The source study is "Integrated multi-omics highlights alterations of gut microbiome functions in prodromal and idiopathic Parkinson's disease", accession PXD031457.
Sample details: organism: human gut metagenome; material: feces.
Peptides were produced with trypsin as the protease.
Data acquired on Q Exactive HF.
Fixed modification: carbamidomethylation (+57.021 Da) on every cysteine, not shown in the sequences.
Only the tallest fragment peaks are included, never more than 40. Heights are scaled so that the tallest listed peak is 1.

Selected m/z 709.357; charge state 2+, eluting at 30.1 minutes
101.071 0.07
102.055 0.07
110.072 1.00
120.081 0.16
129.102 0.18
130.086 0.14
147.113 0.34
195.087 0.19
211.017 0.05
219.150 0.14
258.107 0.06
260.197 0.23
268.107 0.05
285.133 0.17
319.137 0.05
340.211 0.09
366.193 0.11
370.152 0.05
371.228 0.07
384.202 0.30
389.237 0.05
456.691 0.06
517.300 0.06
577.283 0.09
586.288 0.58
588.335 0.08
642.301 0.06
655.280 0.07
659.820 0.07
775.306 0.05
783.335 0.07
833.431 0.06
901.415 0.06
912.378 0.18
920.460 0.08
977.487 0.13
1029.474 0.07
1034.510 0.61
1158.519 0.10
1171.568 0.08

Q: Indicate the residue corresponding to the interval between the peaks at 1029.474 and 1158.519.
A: It works out to 129.045, which fits glutamate (E) (residue mass 129.043).

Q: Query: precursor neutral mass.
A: That works out to 1416.699 Da: (m/z − 1.00728) × 2.

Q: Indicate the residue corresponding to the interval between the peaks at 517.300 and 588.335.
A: The observed gap, 71.035, agrees with the residue mass of alanine (A), 71.037.

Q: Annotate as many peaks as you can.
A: [(147.113, "y1"), (260.197, "y2"), (389.237, "y3"), (517.300, "y4"), (588.335, "y5"), (833.431, "y8"), (920.460, "y9"), (977.487, "y10"), (1034.510, "y11"), (1171.568, "y12"), (586.288, "y12(2+)"), (659.820, "y13(2+)"), (384.202, "b3"), (642.301, "b7"), (901.415, "b10"), (1029.474, "b11"), (1158.519, "b12"), (129.102, "y1-H2O"), (130.086, "y1-NH3"), (371.228, "y3-H2O"), (577.283, "y12-H2O(2+)"), (366.193, "b3-H2O"), (219.150, "a2"), (195.087, "internal HG"), (258.107, "internal QE"), (285.133, "internal FH"), (101.071, "imm Q"), (102.055, "imm E"), (110.072, "imm H"), (120.081, "imm F")]

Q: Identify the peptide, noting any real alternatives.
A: VFHGGSGSTAQEIK, confident